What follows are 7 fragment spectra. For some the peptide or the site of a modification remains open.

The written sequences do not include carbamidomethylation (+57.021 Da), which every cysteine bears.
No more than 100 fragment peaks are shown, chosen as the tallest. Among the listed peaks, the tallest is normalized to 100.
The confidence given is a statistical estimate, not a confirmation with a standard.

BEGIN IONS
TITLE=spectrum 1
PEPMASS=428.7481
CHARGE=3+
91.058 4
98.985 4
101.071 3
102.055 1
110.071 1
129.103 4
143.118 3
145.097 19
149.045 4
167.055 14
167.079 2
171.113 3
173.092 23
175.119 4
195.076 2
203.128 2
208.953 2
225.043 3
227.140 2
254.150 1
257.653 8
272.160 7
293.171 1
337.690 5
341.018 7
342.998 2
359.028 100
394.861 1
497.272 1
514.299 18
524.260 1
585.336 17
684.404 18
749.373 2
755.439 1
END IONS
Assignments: no assignments
Leading candidate: none found

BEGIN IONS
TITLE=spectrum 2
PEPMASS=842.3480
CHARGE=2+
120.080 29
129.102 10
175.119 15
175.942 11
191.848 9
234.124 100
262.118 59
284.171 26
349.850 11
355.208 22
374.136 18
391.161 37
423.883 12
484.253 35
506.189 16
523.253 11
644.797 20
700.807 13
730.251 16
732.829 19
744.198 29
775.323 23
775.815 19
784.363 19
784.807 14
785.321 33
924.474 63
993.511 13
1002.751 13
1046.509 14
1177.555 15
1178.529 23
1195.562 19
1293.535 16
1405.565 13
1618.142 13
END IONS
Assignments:
- immonium F, 120.080
- y1-H2O, 129.102
- a2, 234.124
- b2, 262.118
- y2, 284.171
- y3, 355.208
- b3-NH3, 374.136
- b3, 391.161
- y4, 484.253
- b4, 506.189
- y13^2+, 785.321
- y8, 924.474
- y9-H3PO4, 993.511
- y11-H3PO4, 1195.562
- y11, 1293.535
- y12-NH3, 1405.565
Leading candidate: NFEDSS(+79.97)PETLEAHK
Estimated probability: 95%

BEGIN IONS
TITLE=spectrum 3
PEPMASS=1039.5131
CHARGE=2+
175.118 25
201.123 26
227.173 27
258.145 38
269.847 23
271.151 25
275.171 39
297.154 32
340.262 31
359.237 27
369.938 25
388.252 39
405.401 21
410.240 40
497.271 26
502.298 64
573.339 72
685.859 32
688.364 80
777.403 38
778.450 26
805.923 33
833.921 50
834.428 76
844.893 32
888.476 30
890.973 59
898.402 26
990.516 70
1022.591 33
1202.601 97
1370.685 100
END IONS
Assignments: no assignments
Leading candidate: no confident match

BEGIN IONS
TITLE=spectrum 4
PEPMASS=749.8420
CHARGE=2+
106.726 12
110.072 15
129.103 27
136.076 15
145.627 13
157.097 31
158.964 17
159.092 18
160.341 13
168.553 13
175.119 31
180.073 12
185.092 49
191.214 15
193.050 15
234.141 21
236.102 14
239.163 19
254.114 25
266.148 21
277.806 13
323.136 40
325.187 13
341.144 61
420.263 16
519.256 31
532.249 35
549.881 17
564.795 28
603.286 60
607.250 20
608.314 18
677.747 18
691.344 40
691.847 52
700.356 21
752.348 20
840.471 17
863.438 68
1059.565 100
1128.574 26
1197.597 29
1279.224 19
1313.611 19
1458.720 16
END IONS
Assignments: no assignments
Leading candidate: unknown

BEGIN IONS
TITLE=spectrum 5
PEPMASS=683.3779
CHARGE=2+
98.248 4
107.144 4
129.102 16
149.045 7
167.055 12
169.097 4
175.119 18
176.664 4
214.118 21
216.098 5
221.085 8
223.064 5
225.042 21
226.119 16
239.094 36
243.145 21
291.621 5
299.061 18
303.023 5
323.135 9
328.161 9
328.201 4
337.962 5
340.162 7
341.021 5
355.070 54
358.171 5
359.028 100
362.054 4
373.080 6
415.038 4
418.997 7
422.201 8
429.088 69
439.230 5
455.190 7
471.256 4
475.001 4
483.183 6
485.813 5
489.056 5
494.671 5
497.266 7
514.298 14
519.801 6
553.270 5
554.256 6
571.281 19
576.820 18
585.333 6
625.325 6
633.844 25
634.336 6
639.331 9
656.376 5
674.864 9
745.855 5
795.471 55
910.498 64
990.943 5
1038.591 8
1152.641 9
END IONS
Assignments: no assignments
Leading candidate: none found

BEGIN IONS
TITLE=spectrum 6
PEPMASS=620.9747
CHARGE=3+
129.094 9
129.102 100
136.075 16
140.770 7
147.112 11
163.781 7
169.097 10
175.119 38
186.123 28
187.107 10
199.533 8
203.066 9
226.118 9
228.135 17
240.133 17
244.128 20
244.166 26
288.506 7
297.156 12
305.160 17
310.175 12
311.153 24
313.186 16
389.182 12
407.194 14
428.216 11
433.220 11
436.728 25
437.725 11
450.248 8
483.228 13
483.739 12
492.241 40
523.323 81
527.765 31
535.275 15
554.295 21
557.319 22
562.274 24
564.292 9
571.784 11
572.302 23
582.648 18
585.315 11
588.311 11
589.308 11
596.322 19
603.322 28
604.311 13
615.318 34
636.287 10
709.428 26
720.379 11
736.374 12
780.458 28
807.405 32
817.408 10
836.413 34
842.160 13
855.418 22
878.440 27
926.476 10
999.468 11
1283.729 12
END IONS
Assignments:
- y1-H2O, 129.102
- y1, 147.112
- b2-NH3, 169.097
- b2, 186.123
- int(SV), 187.107
- y2, 244.166
- b3-H2O, 297.156
- y5^2+, 311.153
- y3-H3PO4, 313.186
- b8^2+, 428.216
- b9-H2O^2+, 483.228
- b9-NH3^2+, 483.739
- b9^2+, 492.241
- y5-H3PO4, 523.323
- b10^2+, 527.765
- b5-H2O, 554.295
- b11-H2O^2+, 562.274
- b5, 572.302
- parent-H3PO4^3+, 588.311
- y12-H3PO4^2+, 596.322
- y7-H3PO4, 709.428
- y6, 720.379
- y8-H3PO4, 780.458
- y7, 807.405
- b8, 855.418
- y8, 878.440
Leading candidate: GKEKEPGEQASVPLS(+79.97)PK
Estimated probability: 99%

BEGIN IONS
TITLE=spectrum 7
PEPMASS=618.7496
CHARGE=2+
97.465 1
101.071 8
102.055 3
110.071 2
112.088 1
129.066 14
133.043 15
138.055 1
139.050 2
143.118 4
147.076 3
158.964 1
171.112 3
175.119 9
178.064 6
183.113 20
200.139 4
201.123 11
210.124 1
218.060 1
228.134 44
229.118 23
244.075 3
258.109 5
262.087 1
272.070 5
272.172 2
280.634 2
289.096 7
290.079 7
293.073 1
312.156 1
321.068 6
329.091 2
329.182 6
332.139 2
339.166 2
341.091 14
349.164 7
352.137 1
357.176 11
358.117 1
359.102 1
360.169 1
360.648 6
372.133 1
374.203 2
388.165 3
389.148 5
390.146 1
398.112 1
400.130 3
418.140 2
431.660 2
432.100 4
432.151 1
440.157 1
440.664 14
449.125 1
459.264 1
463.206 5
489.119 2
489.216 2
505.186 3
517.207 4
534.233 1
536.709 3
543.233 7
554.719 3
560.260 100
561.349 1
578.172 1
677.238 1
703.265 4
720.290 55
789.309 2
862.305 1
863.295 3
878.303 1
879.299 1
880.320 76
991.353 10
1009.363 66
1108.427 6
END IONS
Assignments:
- a1, 101.071
- immonium E, 102.055
- immonium R-NH3, 112.088
- y1, 175.119
- a2, 200.139
- int(VE-CO), 201.123
- b2-H2O, 210.124
- b2, 228.134
- int(VE), 229.118
- a3, 329.182
- b3-H2O, 339.166
- b3, 357.176
- y6-H2O^2+, 431.660
- y6-NH3^2+, 432.151
- y6^2+, 440.664
- y7^2+, 505.186
- y8^2+, 554.719
- y6-H2O, 862.305
- y6-NH3, 863.295
- y6, 880.320
- y7-H2O, 991.353
- y7, 1009.363
- y8, 1108.427
Leading candidate: QVETT(+79.97)ET(+79.97)LR
Estimated probability: 40%
Next best: QVET(+79.97)TET(+79.97)LR, probability 35%; QVET(+79.97)T(+79.97)ETLR, probability 25%
These differ only in where the modification sits.

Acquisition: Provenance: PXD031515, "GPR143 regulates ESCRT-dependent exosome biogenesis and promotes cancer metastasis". The sample under study is from Homo sapiens. The instrument was Q Exactive.